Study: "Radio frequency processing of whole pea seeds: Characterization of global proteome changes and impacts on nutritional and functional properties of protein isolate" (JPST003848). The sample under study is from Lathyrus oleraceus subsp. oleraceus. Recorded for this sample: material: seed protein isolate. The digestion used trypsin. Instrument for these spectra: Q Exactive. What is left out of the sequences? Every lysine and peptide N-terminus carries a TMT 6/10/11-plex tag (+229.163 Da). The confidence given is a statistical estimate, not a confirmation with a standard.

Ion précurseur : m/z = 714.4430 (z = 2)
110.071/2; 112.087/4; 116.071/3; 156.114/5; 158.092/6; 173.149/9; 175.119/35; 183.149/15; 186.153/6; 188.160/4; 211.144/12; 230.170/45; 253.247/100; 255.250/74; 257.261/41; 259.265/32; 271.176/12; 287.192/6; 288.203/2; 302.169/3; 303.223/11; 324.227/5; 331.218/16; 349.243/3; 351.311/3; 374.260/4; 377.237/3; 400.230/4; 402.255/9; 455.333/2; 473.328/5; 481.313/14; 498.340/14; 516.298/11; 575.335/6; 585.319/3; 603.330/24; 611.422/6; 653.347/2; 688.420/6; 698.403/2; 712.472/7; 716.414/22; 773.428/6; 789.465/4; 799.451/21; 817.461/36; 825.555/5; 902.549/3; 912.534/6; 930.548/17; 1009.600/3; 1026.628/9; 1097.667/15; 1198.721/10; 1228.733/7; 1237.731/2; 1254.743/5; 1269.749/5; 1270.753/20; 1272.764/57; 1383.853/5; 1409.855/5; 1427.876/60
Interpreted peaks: no assignments
Suggested sequence: no confident match
Observed mass: 1426.871 Da